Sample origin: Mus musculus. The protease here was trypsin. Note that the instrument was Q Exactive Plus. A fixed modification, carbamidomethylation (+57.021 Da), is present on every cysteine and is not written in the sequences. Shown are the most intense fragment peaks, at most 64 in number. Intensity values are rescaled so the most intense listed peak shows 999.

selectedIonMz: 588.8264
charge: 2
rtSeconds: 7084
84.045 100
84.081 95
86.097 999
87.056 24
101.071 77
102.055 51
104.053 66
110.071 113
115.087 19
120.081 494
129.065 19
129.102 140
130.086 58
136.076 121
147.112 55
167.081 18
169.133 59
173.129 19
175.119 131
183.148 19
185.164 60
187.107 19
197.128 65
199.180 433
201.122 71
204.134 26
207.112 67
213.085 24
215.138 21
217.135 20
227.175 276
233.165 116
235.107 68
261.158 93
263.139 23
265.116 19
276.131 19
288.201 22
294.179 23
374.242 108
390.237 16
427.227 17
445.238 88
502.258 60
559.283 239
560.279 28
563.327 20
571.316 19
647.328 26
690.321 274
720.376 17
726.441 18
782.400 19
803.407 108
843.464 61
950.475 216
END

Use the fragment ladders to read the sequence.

The precursor appears at m/z 588.8264 with charge 2+; its neutral mass is 1175.638 Da.

y fragments, read from the C-terminus, starting with one water and one proton (19.018):
y1 147.112: +128.094 = K
y2 204.134: +57.022 = G
y(n) 445.238: +241.104 = a stretch that the mass alone does not identify
y(n) 502.258: +57.020 = G
y(n) 559.283: +57.025 = G
y(n) 690.321: +131.038 = M
y(n) 803.407: +113.086 = L/I
y(n) 950.475: +147.068 = F
Difference between MH+ and the last y ion: 226.17 = maybe L/I + L/I

b fragments, read from the N-terminus, starting with one proton (1.007):
b2 227.175: +226.168 = maybe L/I + L/I
b3 374.242: +147.067 = F

These singly charged ions give only part of the sequence: [226.168]FLMGG[241.104]GK. L = Leu or Ile.

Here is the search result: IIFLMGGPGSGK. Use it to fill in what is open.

II weighs 226.168, for the gap of 226.168.
PGS weighs 241.106, for the gap of 241.104.
Its calculated mass is 1175.637 Da, and the precursor gives 1175.638.

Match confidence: 99%
Labelled peaks: K-NH3 immonium = 84.081, L/I immonium = 86.097, M immonium = 104.053, F immonium = 120.081, y1-H2O = 129.102, y1-NH3 = 130.086, y1 = 147.112, y2-NH3 = 187.107, a2 = 199.180, y2 = 204.134, b2 = 227.175, IF-CO internal = 233.165, IF internal = 261.158, b3 = 374.242, y5-H2O = 427.227, y5 = 445.238, y6 = 502.258, y7 = 559.283, y8 = 690.321, y9 = 803.407, y10 = 950.475